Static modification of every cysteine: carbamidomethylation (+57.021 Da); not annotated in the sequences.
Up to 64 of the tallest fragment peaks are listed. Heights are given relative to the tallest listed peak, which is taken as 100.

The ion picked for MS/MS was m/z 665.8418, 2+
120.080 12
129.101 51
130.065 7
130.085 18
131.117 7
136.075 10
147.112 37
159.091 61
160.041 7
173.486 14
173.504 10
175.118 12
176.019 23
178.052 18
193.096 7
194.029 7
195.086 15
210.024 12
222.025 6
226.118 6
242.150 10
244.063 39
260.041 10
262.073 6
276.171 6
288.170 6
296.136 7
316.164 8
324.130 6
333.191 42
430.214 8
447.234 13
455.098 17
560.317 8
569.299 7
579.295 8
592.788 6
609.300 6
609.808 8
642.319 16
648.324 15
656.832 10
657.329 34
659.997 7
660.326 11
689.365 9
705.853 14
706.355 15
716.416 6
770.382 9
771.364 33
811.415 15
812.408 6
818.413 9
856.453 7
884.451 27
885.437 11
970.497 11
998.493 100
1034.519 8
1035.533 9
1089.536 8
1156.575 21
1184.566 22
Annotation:
129.10  y1-H2O
130.09  y1-NH3
147.11  y1
159.09  immonium W
242.15  b2
316.16  y2-NH3
333.19  y2
430.21  y3-NH3
447.23  y3
560.32  y4
592.79  b9++
609.30  y9++
642.32  b5
656.83  prec-H2O++
657.33  prec-NH3++
689.37  y5
771.36  b6
856.45  a7
884.45  b7
970.50  a8
998.49  b8
1089.54  y8
1156.58  a9
1184.57  b9
Likeliest peptide: IQERDELNWK
Confidence in the match: secure
PTMs: none
Formula: C58H91N17O19
Calculated mass: 1329.6677 Da
Error: +1.0 ppm
Explained intensity: 57%
From protein: Alpha-2-macroglobulin receptor-associated protein (Lrpap1, P55302)
Order not fixed by the main ion series: E3-D5

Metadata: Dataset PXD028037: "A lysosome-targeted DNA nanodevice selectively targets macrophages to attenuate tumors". Source organism: Mus musculus. The protease here was trypsin. Which instrument and fragmentation? Orbitrap Fusion Lumos and HCD.